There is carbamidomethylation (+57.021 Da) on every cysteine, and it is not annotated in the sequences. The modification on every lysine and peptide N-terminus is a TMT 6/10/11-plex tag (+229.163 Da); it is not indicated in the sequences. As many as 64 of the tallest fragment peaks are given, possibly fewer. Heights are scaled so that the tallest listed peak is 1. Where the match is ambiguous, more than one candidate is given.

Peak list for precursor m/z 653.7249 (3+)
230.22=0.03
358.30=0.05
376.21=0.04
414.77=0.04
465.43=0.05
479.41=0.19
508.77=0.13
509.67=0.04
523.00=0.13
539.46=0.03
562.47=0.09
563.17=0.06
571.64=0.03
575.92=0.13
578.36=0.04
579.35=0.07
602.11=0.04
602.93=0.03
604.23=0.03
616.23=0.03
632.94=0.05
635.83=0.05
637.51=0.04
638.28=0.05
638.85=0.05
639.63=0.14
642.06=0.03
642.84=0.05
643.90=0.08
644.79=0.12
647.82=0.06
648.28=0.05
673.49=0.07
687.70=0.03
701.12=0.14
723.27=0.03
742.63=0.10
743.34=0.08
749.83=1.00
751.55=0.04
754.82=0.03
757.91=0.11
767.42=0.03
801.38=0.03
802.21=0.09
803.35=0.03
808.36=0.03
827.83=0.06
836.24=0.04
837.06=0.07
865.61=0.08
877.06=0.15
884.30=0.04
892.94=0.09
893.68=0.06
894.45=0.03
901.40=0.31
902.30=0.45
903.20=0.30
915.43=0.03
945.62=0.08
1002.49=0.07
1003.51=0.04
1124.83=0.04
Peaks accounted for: 673.49 -> y6, 915.43 -> y8, 1002.49 -> y9, 801.38 -> y12 2+, 479.41 -> b4 2+, 523.00 -> b5 2+, 579.35 -> b6 2+, 643.90 -> b7 2+, 701.12 -> b8 2+, 757.91 -> b9 2+, 892.94 -> b12 2+, 1003.51 -> y9 isotope
Peptide matches:
#1 QKLESIENLTGLR, 0.99
Molecular formula: C80[13C]8H153N21[15N]2O26 | Theoretical neutral mass: 1958.1566 Da | Error: -1.9 ppm | Matched intensity: 18% | Neutral mass: 1958.153 Da | Residues whose order the peaks leave open: K2-E4, T10-L12

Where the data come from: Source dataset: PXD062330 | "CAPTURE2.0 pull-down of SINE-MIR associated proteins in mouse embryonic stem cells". Species of origin: Mus musculus. Enzyme used for proteolysis: trypsin. Instrument: Orbitrap Eclipse, CID. The fragment scans are low resolution (about ±0.5 m/z).